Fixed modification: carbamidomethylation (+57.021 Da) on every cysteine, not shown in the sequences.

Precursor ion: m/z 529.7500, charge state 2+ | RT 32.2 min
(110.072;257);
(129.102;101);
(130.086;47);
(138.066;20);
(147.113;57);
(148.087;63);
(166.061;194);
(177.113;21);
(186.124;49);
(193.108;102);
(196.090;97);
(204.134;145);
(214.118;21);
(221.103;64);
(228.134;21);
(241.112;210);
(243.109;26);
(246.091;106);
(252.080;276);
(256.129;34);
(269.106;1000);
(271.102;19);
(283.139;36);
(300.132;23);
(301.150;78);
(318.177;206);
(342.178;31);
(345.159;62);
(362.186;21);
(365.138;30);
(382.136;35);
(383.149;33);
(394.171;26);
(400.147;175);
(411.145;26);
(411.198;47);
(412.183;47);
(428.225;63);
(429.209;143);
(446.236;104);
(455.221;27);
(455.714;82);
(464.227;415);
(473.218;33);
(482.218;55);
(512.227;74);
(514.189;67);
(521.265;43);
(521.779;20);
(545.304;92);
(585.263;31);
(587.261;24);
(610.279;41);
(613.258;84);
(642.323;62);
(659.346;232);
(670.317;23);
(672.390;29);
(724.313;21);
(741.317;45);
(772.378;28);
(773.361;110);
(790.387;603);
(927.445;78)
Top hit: MHMNVQNGK, near certain, 99%
Calculated mass: 1057.4797 Da; Precursor error: +5.4 ppm; Share of listed intensity explained: 77%; Bond coverage: 8 of 8; Source protein: Amyloid-beta precursor protein (APP, P05067); Protein positions: 43-51; Neutral mass: 1057.485 Da; Residues the ladder does not order: none
Peaks accounted for: 147.113: y1+, 204.134: y2+, 318.177: y3+, 446.236: y4+, 545.304: y5+, 659.346: y6+, 790.387: y7+, 927.445: y8+, 464.227: y8++, 269.106: b2+, 400.147: b3+, 514.189: b4+, 613.258: b5+, 741.317: b6+, 129.102: y1-H2O+, 130.086: y1-NH3+, 186.124: y2-H2O+, 301.150: y3-NH3+, 428.225: y4-H2O+, 429.209: y4-NH3+, 642.323: y6-NH3+, 773.361: y7-NH3+, 455.714: y8-NH3++, 382.136: b3-H2O+, 241.112: a2+, 585.263: a5+, 214.118: NV internal, 228.134: VQ internal, 243.109: QN internal, 246.091: MN internal, 300.132: QNG internal, 342.178: NVQ internal, 345.159: MNV internal, 383.149: HMN internal, 473.218: MNVQ internal, 482.218: HMNV internal, 110.072: imm H

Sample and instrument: Species sampled: Homo sapiens. Fragmented using HCD.